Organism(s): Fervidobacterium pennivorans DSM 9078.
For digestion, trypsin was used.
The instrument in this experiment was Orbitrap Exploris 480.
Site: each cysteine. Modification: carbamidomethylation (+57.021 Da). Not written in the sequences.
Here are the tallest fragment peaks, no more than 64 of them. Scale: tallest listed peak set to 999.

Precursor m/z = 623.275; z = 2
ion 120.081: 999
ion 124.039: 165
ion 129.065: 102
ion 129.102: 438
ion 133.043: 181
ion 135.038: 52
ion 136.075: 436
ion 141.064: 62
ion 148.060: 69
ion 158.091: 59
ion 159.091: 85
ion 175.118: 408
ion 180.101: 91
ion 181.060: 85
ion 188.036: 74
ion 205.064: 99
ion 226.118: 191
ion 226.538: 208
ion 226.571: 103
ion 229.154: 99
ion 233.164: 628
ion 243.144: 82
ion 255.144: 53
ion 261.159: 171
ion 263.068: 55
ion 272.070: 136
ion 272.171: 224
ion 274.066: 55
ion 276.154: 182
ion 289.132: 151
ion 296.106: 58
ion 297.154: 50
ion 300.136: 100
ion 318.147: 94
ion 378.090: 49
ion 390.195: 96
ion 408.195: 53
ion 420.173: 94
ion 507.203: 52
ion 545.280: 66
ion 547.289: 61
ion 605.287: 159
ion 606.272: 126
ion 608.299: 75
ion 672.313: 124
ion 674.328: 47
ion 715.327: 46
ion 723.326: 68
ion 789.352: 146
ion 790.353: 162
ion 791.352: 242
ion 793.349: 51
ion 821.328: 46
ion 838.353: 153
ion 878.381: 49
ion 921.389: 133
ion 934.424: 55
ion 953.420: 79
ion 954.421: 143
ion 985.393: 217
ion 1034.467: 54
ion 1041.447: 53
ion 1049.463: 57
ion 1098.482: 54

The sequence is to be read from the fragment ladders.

The neutral mass of the precursor (m/z 623.275, 2+) is 1244.535 Da.

We read the y series from the C-terminus, starting from water plus a proton (19.018):
y1 148.060: +129.042 = E
y2 276.154: +128.094 = K
y3 390.195: +114.041 = N
y5 608.299: +218.104 = a gap, perhaps A + F
y6 723.326: +115.027 = D
y7 838.353: +115.027 = D
y8 985.393: +147.040 = M(+15.99)
From the final y ion to the whole peptide (MH+): 260.15 = a gap, perhaps F + L/I

In the b series, reading runs from the N-terminus and begins at a proton (1.007):
b2 261.159: +260.152 = a gap, perhaps F + L/I
b3 408.195: +147.036 = M(+15.99)
b ion 1098.482: +690.287 = a gap of unknown composition
Remaining mass between the last b ion and MH+ - H2O: 129.05 = E

Result: [gap 260.152]M[Oxidation]DD[gap 218.104]NKE, incomplete where a mass is shown.

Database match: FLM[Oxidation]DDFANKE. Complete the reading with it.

Gap 260.152 -> FL (260.152)
Gap 218.104 -> FA (218.106)
Its calculated mass is 1244.538 Da, and the precursor gives 1244.535.

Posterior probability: 0.99
Peak labels:
| m/z | ion |
|---|---|
| 120.081 | immonium F |
| 148.060 | y1 |
| 233.164 | a2 |
| 243.144 | b2-H2O |
| 261.159 | b2 |
| 276.154 | y2 |
| 390.195 | y3 |
| 408.195 | b3 |
| 608.299 | y5 |
| 723.326 | y6 |
| 821.328 | y7-NH3 |
| 838.353 | y7 |
| 921.389 | y8-CH4SO |
| 985.393 | y8 |
| 1034.467 | y9-CH4SO |
| 1098.482 | b9 |